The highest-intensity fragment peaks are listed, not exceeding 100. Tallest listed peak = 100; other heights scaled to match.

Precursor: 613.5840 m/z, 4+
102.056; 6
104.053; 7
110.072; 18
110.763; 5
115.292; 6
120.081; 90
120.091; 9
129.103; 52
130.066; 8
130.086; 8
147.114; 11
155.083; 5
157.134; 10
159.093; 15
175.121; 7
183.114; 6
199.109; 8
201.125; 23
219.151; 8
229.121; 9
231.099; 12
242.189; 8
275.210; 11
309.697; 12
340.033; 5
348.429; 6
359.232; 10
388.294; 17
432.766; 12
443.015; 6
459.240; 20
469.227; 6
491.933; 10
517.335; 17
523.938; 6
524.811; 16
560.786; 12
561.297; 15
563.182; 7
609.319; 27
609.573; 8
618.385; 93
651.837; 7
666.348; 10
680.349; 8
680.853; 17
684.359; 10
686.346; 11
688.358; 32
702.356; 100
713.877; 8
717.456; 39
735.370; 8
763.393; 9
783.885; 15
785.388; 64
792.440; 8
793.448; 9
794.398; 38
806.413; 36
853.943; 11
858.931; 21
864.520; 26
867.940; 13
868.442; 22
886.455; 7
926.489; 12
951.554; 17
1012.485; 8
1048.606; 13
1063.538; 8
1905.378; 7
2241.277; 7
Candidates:
1) TPKLDELEHGPWPSFVTEIKK 0.99
Mods: none | Chemical formula: C114H175N27O33 | Calculated monoisotopic mass: 2450.2846 Da | Precursor error: +9.1 ppm | Bonds covered: 15 of 20 | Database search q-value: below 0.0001 | From protein: Sulfite reductase (NADPH) (DEACI_0668, A0A8S0W6P1) | Residues: 6-26 | Species: Acididesulfobacillus acetoxydans | Neutral mass: 2450.307 Da
Interpreted peaks:
702.356 b12^2
618.385 y5
120.081 imm. F
785.388 b14-18^2
129.103 y1-18
717.456 y6
794.398 b14^2
609.319 b11^2
864.520 y7
201.125 int VT
868.442 b15^2 iso1
858.931 b15-18^2
110.072 imm. H
951.554 y8
517.335 y4
388.294 y3
524.811 y9^2
159.093 imm. W
867.940 b15^2
1048.606 y9
560.786 b10^2
309.697 y5^2
432.766 y7^2
926.489 b8
231.099 int TE
275.210 y2
147.114 y1
684.359 b6
666.348 b6-18
359.232 y6^2
229.121 int LD
242.189 int KL
199.109 b2
1063.538 b9
130.086 y1-17
183.114 int VT-18
102.056 imm. E
155.083 int GP

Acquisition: Species: Acididesulfobacillus acetoxydans. Sample conditions: strain: DSM 29876; material: cells; medium: anoxic basal medium with glycerol and yeast extract; time: mid-exponential phase; treatment: sulfate as electron acceptor (20 mM sulfate). The protein sample was treated with trypsin for digestion. Measured on Orbitrap Exploris 480 (HCD).